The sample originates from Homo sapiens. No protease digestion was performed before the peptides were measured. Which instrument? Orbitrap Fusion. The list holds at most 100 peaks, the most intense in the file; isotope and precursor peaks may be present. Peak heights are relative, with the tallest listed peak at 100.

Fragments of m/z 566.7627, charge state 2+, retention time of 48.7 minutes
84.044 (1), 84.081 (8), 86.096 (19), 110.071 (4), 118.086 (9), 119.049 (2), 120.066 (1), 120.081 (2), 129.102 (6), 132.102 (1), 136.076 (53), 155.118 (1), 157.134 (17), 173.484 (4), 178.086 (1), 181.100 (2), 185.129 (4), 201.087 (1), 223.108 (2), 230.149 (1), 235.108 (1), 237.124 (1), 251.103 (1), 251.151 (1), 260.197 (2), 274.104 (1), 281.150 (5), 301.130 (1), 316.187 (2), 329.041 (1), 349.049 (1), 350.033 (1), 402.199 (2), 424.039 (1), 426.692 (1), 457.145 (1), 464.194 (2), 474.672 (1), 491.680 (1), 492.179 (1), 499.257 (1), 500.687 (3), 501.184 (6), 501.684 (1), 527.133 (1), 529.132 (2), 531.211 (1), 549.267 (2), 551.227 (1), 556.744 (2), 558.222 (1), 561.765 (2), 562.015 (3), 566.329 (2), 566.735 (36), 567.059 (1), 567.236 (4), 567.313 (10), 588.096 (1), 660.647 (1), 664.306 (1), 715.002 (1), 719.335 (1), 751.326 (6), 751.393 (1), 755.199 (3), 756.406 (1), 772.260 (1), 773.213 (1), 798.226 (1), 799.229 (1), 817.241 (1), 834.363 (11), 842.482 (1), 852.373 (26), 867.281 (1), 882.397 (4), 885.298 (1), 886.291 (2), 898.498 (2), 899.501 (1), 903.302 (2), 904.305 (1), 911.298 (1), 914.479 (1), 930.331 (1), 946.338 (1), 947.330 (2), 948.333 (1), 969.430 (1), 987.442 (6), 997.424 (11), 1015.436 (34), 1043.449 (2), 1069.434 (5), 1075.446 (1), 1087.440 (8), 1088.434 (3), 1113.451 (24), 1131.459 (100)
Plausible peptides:
#1 KSADFSDTYV (0.99)
Formula: C50H73N11O19 | Calculated monoisotopic mass: 1131.5084 Da | Precursor error: +2.1 ppm | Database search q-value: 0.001 | Protein: Zinc finger homeobox protein 4 (ZFHX4, Q86UP3) | Protein positions: 3337-3346 | Protein's organism: Homo sapiens
What each peak is: 84.08 = Imm-K-NH3, 118.09 = y1, 120.08 = Imm-F, 136.08 = Imm-Y, 274.10 = int. SAD, 281.15 = y2, 402.20 = b4, 426.69 = b8++, 549.27 = b5, 751.33 = b7, 834.36 = b8-H2O, 852.37 = b8, 987.44 = a9, 997.42 = b9-H2O, 1015.44 = b9